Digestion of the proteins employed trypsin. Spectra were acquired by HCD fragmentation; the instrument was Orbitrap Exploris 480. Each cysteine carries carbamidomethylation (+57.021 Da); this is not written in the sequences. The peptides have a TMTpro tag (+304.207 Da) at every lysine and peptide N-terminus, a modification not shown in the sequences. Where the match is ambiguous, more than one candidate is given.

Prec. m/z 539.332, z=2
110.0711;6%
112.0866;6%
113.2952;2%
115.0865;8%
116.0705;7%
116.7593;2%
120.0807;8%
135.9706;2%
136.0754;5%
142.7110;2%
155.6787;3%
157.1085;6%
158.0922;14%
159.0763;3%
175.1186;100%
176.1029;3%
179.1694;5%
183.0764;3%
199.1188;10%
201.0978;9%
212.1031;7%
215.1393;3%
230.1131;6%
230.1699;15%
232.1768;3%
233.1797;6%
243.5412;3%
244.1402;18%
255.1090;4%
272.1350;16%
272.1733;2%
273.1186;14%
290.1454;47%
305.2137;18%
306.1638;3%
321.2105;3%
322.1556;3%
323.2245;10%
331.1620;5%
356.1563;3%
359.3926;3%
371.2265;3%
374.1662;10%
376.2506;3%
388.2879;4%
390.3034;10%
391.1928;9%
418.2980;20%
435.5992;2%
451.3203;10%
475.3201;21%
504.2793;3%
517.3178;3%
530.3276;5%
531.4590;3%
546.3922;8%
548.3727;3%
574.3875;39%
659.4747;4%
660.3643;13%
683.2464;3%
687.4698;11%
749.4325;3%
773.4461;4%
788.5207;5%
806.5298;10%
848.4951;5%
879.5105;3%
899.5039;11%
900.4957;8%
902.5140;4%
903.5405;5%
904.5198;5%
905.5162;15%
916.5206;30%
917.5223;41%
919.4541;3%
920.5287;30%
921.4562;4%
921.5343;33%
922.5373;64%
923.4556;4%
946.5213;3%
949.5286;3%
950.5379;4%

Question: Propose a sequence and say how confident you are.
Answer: IGVITN[Deamidated]R
Confidence: 99%

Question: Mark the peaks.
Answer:
* 175.1186 = y1
* 290.1454 = y2
* 391.1928 = y3
* 504.2793 = y4
* 660.3643 = y6
* 418.2980 = b1
* 475.3201 = b2
* 574.3875 = b3
* 687.4698 = b4
* 788.5207 = b5
* 903.5405 = b6
* 157.1085 = y1-H2O
* 158.0922 = y1-NH3
* 272.1350 = y2-H2O
* 273.1186 = y2-NH3
* 374.1662 = y3-NH3
* 390.3034 = a1
* 546.3922 = a3
* 659.4747 = a4
* 530.3276 = parent-H2O 2+
* 371.2265 = GVIT internal
* 112.0866 = imm. R-NH3
* 305.2137 = tag ion

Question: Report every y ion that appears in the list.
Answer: y1, y2, y3, y4 and y6.

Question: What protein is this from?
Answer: Small ribosomal subunit protein eS4, X isoform (RPS4X, P62701), residues 192 to 198.

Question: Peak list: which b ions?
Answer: b1, b2, b3, b4, b5 and b6.

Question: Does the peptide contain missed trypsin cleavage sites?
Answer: No.